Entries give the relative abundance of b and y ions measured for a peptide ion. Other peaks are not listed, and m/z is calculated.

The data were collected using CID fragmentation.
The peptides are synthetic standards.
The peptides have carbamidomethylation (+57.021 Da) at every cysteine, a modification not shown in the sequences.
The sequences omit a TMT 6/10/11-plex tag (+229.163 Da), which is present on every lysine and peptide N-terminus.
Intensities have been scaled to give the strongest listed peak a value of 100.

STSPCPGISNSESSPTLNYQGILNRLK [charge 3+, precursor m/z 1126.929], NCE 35
376.276: 13 y1;
489.360: 7 y2;
493.340: 7 y6^2;
505.282: 27 b3;
521.850: 13 y7^2;
585.880: 7 y8^2;
645.461: 3 y3;
667.411: 17 y9^2;
724.433: 10 y10^2;
759.504: 7 y4;
762.365: 50 b5;
780.975: 10 y11^2;
859.418: 10 b6;
872.588: 17 y5;
880.025: 57 y13^2;
916.440: 20 b7;
923.541: 17 y14^2;
967.057: 27 y15^2;
985.672: 7 y6;
1029.524: 50 b8;
1031.578: 13 y16^2;
1042.693: 23 y7;
1075.094: 33 y17^2;
1116.556: 10 b9;
1170.752: 13 y8;
1175.632: 47 y19^2;
1230.599: 17 b10;
1232.174: 7 y20^2;
1260.685: 7 y21^2;
1309.211: 80 y22^2;
1317.631: 7 b11;
1333.815: 17 y9;
1389.226: 13 y23^2;
1437.753: 100 y24^2;
1445.714: 37 b25^2;
1446.673: 23 b12;
1447.858: 40 y10;
1481.269: 17 y25^2;
1502.256: 33 b26^2;
1531.793: 27 y26^2;
1533.705: 17 b13;
1560.942: 10 y11;
1620.737: 27 b14;
1661.990: 7 y12;
1759.043: 17 y13;
1818.838: 3 b16;
1846.075: 7 y14;
1931.922: 7 b17;
1933.107: 7 y15

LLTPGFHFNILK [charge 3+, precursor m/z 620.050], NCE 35
343.254: 3 b1;
376.276: 26 y1;
456.338: 4 b2;
489.360: 86 y2;
498.297: 100 b7^2;
500.811: 17 y6^2;
557.386: 28 b3;
571.832: 47 b8^2;
602.444: 26 y3;
628.853: 64 b9^2;
651.382: 9 y9^2;
685.395: 76 b10^2;
701.906: 2 y10^2;
711.460: 10 b5;
716.487: 60 y4;
741.937: 16 b11^2;
758.448: 2 y11^2;
858.529: 56 b6;
863.555: 38 y5;
995.588: 6 b7;
1000.614: 1 y6

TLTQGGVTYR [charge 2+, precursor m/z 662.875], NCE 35
331.218: 51 b1;
338.182: 12 y2;
439.230: 12 y3;
441.227: 2 y8^2;
444.302: 56 b2;
538.298: 2 y4;
545.350: 40 b3;
595.320: 12 y5;
652.341: 56 y6;
673.408: 40 b4;
730.430: 23 b5;
780.400: 49 y7;
787.451: 53 b6;
881.448: 93 y8;
886.520: 72 b7;
987.567: 63 b8;
994.532: 100 y9;
1150.631: 28 b9

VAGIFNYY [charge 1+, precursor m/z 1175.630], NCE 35
329.239: 4 b1;
400.276: 11 b2;
457.297: 22 b3;
570.381: 35 b4;
717.450: 30 b5;
831.493: 63 b6;
847.398: 19 y7;
994.556: 100 b7

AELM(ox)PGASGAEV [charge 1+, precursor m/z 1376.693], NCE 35
430.250: 21 b2;
533.257: 1 y6;
543.334: 50 b3;
590.278: 1 y7;
687.331: 70 y8;
690.369: 100 b4;
787.422: 3 b5;
834.366: 10 y9;
844.444: 11 b6;
915.481: 42 b7;
947.450: 4 y10;
1002.513: 36 b8;
1059.534: 16 b9;
1076.493: 3 y11;
1130.571: 48 b10;
1259.614: 99 b11